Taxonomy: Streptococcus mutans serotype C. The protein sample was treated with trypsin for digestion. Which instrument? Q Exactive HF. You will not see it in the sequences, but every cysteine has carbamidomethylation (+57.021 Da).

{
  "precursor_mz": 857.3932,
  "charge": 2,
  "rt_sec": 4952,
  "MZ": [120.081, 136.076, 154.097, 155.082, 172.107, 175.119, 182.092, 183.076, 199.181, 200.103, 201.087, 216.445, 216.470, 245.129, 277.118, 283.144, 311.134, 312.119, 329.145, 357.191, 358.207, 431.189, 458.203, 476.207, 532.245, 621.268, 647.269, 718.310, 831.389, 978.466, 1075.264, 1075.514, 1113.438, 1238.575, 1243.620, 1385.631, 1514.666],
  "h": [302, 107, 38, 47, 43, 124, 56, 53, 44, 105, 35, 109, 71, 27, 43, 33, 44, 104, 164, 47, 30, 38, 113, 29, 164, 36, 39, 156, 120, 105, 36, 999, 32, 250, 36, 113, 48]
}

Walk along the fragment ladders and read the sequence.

Charge 2+ and m/z 857.3932 put the neutral mass of the precursor at 1712.772 Da.

y-ion series, C-terminus onward, starting at 19.018 (water plus a proton):
y1 175.119: +156.101 = R
y? 532.245: +357.126 = a stretch that the mass alone does not identify
y? 647.269: +115.024 = D
y? 718.310: +71.041 = A
y? 831.389: +113.079 = L/I
y? 978.466: +147.077 = F
y? 1075.514: +97.048 = P
y? 1238.575: +163.061 = Y
y? 1385.631: +147.056 = F
y? 1514.666: +129.035 = E
Remaining mass between the last y ion and MH+: 199.11 = a gap consistent with A + K, or A + Q

Beginning at a proton (1.007), read the b ions from the N-terminus:
b2 200.103: +199.096 = a gap consistent with A + Q
b3 329.145: +129.042 = E
b4 476.207: +147.062 = F

What the steps support is (199.096 Da)EFYPFLAD(357.126 Da)R; they leave the rest open. Mass does not tell L from I, so L stands for either.

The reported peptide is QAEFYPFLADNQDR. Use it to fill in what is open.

QA accounts for the 199.096 gap (calc. 199.096).
NQD accounts for the 357.126 gap (calc. 357.128).
Peptide mass: 1712.779 Da (calculated).

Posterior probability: 99%
Assigned peaks: 175.12 (y1), 532.25 (y4), 647.27 (y5), 718.31 (y6), 831.39 (y7), 978.47 (y8), 1075.51 (y9), 1238.58 (y10), 1385.63 (y11), 1514.67 (y12), 200.10 (b2), 329.15 (b3), 476.21 (b4), 182.09 (b2-H2O), 183.08 (b2-NH3), 311.13 (b3-H2O), 312.12 (b3-NH3), 458.20 (b4-H2O), 621.27 (b5-H2O), 172.11 (a2), 201.09 (int(AE)), 245.13 (int(PF)), 277.12 (int(EF)), 120.08 (imm F), 136.08 (imm Y)